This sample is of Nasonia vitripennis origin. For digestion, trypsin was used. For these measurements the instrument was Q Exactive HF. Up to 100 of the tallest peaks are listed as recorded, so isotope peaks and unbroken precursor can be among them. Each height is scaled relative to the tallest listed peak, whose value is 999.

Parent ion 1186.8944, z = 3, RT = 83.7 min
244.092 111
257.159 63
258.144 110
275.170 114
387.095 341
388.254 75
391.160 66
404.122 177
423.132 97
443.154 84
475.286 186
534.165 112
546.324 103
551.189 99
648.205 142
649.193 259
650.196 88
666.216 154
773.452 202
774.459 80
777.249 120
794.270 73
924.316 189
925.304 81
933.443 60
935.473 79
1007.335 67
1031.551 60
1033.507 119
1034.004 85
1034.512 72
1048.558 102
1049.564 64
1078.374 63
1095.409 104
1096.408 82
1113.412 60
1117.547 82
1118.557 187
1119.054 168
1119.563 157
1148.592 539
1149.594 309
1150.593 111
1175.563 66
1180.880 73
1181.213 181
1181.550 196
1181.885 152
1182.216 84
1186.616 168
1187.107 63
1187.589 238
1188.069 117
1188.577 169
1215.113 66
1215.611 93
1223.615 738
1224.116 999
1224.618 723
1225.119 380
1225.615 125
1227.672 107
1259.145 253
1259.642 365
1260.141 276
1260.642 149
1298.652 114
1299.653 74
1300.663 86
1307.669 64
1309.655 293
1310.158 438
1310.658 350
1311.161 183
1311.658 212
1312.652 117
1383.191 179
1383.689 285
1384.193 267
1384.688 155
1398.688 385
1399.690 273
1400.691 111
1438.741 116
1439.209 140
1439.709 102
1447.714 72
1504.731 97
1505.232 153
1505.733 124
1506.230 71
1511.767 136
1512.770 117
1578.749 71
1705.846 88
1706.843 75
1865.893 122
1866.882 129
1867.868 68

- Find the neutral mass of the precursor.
  3557.661 Da, found by subtracting 1.00728 from the m/z and multiplying the difference by 3.

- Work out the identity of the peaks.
  275.170: y2 +QK
388.254: y3 +I
475.286: y4 +S
546.324: y5 +A
773.452: y7 +NL
1148.592: y10 +PYD
1398.688: y12 +SY
1511.767: y13 +I
1705.846: y15 +GH
1865.893: y16 +C(cam)
933.443: y16 2+
1033.507: y18 2+ +TV
1118.557: y20 2+ +GL
1223.615: y22 2+ +PL
1259.145: y23 2+ +A
1309.655: y24 2+ +T
1383.191: y25 2+ +F
1504.731: y27 2+ +DQ
244.092: b2 +QD
404.122: b3 +C(cam)
551.189: b4 +F
666.216: b5 +D
794.270: b6 +Q
1113.412: b9 +FTA
257.159: y2-H2O
258.144: y2-NH3
1215.113: y22-NH3 2+
1300.663: y24-H2O 2+
1438.741: y26-NH3 2+
387.095: b3-NH3
534.165: b4-NH3
648.205: b5-H2O
649.193: b5-NH3
777.249: b6-NH3
924.316: b7-NH3
1095.409: b9-H2O
1180.880: p-H2O 3+
1181.213: p-NH3 3+
391.160: int(FDQ)
423.132: int(DC(cam)F)
650.196: b5-NH3 M+1
774.459: y7 M+1
1034.004: y18 2+ M+1
1034.512: y18 2+ M+2
1096.408: b9-H2O M+1
1119.054: y20 2+ M+1
1119.563: y20 2+ M+2
1149.594: y10 M+1
1150.593: y10 M+2
1181.550: p-NH3 3+ M+1
1181.885: p-NH3 3+ M+2
1182.216: p-NH3 3+ M+3
1215.611: y22-NH3 2+ M+1
1224.116: y22 2+ M+1
1224.618: y22 2+ M+2
1225.119: y22 2+ M+3
1259.642: y23 2+ M+1
1260.141: y23 2+ M+2
1260.642: y23 2+ M+3
1310.158: y24 2+ M+1
1310.658: y24 2+ M+2
1311.161: y24 2+ M+3
1383.689: y25 2+ M+1
1384.193: y25 2+ M+2
1384.688: y25 2+ M+3
1399.690: y12 M+1
1400.691: y12 M+2
1505.232: y27 2+ M+1
1505.733: y27 2+ M+2
1506.230: y27 2+ M+3
1512.770: y13 M+1
1706.843: y15 M+1
1866.882: y16 M+1

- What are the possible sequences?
  1. QDC(cam)FDQFTAPLGLTVC(cam)GHISYPYDNLASIQK, confident

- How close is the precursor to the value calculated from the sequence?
  The expected m/z is 1186.8938, making the error +0.5 ppm.

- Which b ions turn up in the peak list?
  b2, b3, b4, b5, b6 and b9.